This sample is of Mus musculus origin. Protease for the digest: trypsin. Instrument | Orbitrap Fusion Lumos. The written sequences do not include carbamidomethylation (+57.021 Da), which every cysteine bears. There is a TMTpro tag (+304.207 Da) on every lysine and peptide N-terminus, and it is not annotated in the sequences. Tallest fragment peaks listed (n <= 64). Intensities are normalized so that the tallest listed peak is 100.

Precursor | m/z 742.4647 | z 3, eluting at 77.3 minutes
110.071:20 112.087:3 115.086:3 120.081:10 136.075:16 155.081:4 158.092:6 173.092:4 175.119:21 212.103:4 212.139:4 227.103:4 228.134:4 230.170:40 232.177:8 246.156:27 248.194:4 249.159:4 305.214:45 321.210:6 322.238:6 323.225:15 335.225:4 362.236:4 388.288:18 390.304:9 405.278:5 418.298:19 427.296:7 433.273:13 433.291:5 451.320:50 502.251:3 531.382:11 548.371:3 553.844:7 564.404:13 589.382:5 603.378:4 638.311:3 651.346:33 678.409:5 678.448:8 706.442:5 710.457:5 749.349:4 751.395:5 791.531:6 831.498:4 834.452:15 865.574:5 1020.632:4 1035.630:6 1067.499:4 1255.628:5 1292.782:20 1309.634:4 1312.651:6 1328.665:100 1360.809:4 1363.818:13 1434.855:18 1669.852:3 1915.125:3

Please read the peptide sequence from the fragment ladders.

Precursor neutral mass is 2224.372 Da (m/z 742.4647, charge state 3+).

The y ions, taken from the C-terminus, build up from water plus a proton (19.018):
y1 451.320: +432.302 = K(+304.21)
y2 564.404: +113.084 = L/I
y3 678.448: +114.044 = N
y4 791.531: +113.083 = L/I
y? 1020.632: +229.101 = tentatively Q + T, order unknown
y? 1360.809: +340.177 = a gap (residues unknown)
Interval from the last y ion to the full peptide (MH+): 864.57 = tentatively K(+304.21) + Q, after taking off the terminal +304.21, order unknown

b series, read from the N-terminus, beginning at a proton (1.007):
b1 433.273: +432.266 = Q with the terminal +304.21
b2 865.574: +432.301 = K(+304.21)
b? 1292.782: +427.208 = a gap (residues unknown)
b? 1363.818: +71.036 = A
b? 1434.855: +71.037 = A

Across the two ladders, b 1292.782 to the complement of y 1020.632: 87.03 = S

Sequence with mass gaps: QK[340.177]SAALNLK. Any L could be I.

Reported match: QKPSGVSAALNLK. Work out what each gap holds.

Gap 340.177 -> PSGV (340.175)
The peptide's calculated mass is 2224.372 Da.

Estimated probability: 99%
Ions assigned: 305.214 = tag ion, 405.278 = a1, 433.273 = b1, 433.291 = b2²⁺, 451.320 = y1, 553.844 = b5²⁺, 564.404 = y2, 603.378 = b6²⁺, 678.448 = y3, 791.531 = y4, 831.498 = b11²⁺, 865.574 = b2, 1020.632 = y7, 1292.782 = b7, 1360.809 = y11, 1363.818 = b8, 1434.855 = b9